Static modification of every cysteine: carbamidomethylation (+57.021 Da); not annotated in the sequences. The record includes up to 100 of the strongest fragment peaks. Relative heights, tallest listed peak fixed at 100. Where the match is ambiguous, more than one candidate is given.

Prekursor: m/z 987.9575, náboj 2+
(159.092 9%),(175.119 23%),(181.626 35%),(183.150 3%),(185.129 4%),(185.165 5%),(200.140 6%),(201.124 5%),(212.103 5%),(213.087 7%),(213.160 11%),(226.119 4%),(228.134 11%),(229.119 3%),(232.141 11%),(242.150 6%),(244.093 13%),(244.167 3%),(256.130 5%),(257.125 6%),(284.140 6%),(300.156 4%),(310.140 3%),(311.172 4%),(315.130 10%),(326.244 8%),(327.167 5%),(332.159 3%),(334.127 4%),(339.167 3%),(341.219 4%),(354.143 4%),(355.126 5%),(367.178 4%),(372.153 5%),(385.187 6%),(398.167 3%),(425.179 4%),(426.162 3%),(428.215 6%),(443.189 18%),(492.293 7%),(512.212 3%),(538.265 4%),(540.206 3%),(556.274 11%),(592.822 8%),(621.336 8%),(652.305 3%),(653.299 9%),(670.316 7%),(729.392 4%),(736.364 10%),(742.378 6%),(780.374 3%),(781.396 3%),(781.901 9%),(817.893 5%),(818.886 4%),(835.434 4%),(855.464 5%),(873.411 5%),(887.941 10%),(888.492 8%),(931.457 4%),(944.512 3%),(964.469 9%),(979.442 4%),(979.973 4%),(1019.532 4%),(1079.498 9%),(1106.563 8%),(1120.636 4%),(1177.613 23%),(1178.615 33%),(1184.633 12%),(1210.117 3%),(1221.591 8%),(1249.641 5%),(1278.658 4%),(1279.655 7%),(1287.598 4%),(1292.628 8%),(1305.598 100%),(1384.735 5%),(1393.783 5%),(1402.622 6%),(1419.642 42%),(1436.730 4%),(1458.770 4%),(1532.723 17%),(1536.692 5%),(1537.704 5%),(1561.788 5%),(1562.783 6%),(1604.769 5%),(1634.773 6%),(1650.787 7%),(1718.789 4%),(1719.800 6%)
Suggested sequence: GAQDALNPEDEVDEFLGR
Confidence in the match: 99%
Modifications: none
Monoisotopic mass: 1973.8967 Da
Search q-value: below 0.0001
Residues the ladder does not order: G1-Q3, P8-E9, F15-L16
Peak assignments:
  175.119 y1
  185.129 int. AL
  200.140 int. LN-CO
  201.124 int. EV-CO
  212.103 int. NP
  228.134 int. LN
  229.119 int. EV
  232.141 y2
  244.093 int. QD
  257.125 b3
  300.156 int. DAL
  315.130 int. AQD
  354.143 b4-H2O
  355.126 b4-NH3
  372.153 b4
  425.179 b5-H2O
  426.162 b5-NH3
  428.215 int. QDAL
  443.189 b5
  492.293 y4
  538.265 b6-H2O
  556.274 b6
  621.336 y5
  652.305 b7-H2O
  653.299 y11²⁺
  670.316 b7
  736.364 y6
  835.434 y7
  964.469 y8
  979.442 parent-NH3²⁺
  1079.498 y9
  1287.598 y11-H2O
  1305.598 y11
  1402.622 y12-NH3
  1419.642 y12
  1532.723 y13
  1718.789 y15
  1719.800 y15 M+1

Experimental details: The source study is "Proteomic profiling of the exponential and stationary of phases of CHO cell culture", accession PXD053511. Biological source: Cricetulus griseus. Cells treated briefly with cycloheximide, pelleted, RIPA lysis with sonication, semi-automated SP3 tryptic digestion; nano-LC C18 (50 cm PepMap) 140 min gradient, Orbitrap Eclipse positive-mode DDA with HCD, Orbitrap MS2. Sample details: strain: CHO-K1GS (non-antibody producing); material: cell pellet; medium: CD FortiCHO with 4 mM L-glutamine; treatment: cycloheximide before harvest; dose: 100 µg/ml for 5 min; time: 96 h (exponential phase). The protease here was trypsin. The instrument in this experiment was Orbitrap Eclipse; ions were fragmented by HCD.